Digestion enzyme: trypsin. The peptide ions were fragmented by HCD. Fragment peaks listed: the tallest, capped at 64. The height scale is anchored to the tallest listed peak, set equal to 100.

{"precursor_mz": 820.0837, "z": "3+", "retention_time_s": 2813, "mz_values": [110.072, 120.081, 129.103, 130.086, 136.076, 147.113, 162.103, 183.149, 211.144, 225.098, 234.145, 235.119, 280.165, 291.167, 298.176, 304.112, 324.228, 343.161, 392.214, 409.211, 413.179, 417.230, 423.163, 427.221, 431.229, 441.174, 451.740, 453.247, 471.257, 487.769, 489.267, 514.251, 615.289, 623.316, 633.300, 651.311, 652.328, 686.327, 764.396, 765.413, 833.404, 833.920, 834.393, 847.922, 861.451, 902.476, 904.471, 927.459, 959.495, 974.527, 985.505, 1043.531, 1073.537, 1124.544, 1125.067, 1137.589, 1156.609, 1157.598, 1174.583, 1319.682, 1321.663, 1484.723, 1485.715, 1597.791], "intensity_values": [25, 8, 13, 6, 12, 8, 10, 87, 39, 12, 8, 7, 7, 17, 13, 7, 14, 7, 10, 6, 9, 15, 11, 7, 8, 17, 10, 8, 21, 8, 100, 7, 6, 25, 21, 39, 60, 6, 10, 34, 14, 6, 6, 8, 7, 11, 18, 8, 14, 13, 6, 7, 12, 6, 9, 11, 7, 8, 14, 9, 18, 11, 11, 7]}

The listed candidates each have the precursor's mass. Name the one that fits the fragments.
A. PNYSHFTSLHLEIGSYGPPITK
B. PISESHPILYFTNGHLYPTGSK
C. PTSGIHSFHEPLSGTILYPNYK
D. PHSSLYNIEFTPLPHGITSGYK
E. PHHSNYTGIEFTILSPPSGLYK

B
For the b and y ions, the match counts are 1 for A, 28 for B, 3 for C, 3 for D and 2 for E.

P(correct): 99%
What each peak is:
mz,ion
110.072,H immonium
120.081,F immonium
129.103,y1-H2O
130.086,y1-NH3
136.076,Y immonium
147.113,y1
183.149,a2
211.144,b2
225.098,int(SH)
234.145,y2
235.119,int(HP)
280.165,b3-H2O
291.167,y3
298.176,b3
304.112,int(SES)
324.228,int(PIL)
343.161,int(PTGS)
392.214,y4
409.211,b4-H2O
427.221,b4
431.229,b8(2+)
441.174,int(SESH)
451.740,y8(2+)
471.257,y5-H2O
487.769,b9(2+)
489.267,y5
514.251,b5
623.316,a6
633.300,b6-H2O
651.311,b6
652.328,y6
765.413,y7
861.451,b8
902.476,y8
904.471,y16(2+)
959.495,y9
974.527,b9
985.505,b17(2+)
1073.537,y10
1124.544,y20(2+)
1137.589,b10
1174.583,y11
1321.663,y12
1484.723,y13
1485.715,y13 iso1
1597.791,y14